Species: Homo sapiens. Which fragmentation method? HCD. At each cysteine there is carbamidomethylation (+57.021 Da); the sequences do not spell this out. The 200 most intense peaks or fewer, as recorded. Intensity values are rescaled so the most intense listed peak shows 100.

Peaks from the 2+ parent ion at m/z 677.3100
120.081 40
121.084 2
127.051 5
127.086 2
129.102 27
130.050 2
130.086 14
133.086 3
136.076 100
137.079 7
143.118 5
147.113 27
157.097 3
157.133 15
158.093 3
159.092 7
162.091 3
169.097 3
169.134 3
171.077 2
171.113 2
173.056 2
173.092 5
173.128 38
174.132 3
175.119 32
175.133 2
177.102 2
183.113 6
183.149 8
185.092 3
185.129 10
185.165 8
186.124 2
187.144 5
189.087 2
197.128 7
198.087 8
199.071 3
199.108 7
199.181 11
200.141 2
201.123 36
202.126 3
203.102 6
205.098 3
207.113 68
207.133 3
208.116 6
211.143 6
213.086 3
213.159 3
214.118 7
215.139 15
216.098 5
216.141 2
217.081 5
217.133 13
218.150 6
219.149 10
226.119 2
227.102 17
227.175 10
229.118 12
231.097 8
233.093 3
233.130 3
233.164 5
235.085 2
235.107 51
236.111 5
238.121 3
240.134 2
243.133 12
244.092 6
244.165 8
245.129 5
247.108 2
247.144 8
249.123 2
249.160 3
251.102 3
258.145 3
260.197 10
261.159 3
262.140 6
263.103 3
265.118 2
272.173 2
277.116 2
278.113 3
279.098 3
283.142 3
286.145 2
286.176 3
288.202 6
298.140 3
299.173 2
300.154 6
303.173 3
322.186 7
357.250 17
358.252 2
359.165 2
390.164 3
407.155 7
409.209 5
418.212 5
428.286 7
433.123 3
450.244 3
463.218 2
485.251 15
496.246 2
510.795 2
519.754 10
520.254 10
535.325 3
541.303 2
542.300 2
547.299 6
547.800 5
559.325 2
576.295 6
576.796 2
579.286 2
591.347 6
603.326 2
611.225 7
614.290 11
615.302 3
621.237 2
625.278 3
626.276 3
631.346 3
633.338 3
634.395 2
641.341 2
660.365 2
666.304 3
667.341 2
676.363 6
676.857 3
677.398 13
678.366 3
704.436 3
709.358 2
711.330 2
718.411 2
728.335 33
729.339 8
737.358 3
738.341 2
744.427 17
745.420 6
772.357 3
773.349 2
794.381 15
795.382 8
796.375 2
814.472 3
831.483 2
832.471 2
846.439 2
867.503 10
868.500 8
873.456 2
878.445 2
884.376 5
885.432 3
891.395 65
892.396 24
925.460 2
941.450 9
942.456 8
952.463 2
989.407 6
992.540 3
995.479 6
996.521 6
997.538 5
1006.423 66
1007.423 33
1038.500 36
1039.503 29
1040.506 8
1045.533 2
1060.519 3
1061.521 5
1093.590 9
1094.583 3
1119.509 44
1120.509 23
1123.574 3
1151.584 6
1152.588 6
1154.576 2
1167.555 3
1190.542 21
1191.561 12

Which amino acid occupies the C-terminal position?
R, arginine.

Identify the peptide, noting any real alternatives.
YALDYNEYFR, probability 90%

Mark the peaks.
| m/z | ion |
|---|---|
| 175.12 | y1 +R |
| 322.19 | y2 +F |
| 485.25 | y3 +Y |
| 614.29 | y4 +E |
| 728.34 | y5 +N |
| 891.40 | y6 +Y |
| 1006.42 | y7 +D |
| 1119.51 | y8 +L |
| 1190.54 | y9 +A |
| 235.11 | b2 +YA |
| 463.22 | b4 +LD |
| 158.09 | y1-NH3 |
| 989.41 | y7-NH3 |
| 207.11 | a2 |
| 157.13 | internal AL-CO |
| 185.13 | internal AL |
| 201.12 | internal LD-CO |
| 216.10 | internal NE-CO |
| 229.12 | internal LD |
| 244.09 | internal NE |
| 251.10 | internal DY-CO |
| 278.11 | internal YN |
| 279.10 | internal DY |
| 300.15 | internal ALD |
| 407.16 | internal YNE |
| 120.08 | imm F |
| 136.08 | imm Y |
| 121.08 | imm F isotope |
| 137.08 | imm Y isotope |
| 202.13 | internal LD-CO isotope |
| 208.12 | a2 isotope |
| 236.11 | b2 isotope |
| 729.34 | y5 isotope |
| 892.40 | y6 isotope |
| 1007.42 | y7 isotope |
| 1120.51 | y8 isotope |

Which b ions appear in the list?
b2 and b4.

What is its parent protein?
Phosphoribosyltransferase domain-containing protein 1 (PRTFDC1, Q9NRG1), residues 198 to 207; the same sequence is also encoded elsewhere (other genes: 1).